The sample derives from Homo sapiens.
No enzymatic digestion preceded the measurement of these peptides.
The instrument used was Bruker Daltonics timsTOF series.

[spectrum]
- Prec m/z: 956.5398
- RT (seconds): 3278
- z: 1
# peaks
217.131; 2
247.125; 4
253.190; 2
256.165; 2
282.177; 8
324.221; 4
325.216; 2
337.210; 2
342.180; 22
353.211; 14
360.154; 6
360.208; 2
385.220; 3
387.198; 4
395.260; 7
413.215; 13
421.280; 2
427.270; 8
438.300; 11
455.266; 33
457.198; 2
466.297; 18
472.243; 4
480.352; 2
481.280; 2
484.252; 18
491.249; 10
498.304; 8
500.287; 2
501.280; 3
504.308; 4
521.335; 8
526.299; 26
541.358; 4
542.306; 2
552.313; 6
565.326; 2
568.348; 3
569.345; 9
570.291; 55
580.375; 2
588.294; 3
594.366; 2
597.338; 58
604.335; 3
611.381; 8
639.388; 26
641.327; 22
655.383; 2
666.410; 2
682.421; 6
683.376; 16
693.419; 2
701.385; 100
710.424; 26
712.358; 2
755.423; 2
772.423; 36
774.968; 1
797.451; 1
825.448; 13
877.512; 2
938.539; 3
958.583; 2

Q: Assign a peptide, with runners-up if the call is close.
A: {"LAAPIMLDL": 0.99}

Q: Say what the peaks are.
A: y_2 (247.125), y_3 (360.208), y_4 (491.249), y_5 (604.335), y_6 (701.385), y_7 (772.423), b_3 (256.165), b_4 (353.211), b_5 (466.297), b_6 (597.338), b_7 (710.424), b_8 (825.448), y_6-H2O (683.376), a_4 (325.216), a_5 (438.300), a_6 (569.345), a_7 (682.421), a_8 (797.451), precursor-H2O (938.539), internal API (282.177), internal PIM (342.180), internal MLD (360.154), internal APIM (413.215), internal PIML (455.266), internal PIMLD (570.291)

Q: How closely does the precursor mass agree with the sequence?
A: m/z (calc) = 956.5485; error = -9.1 ppm.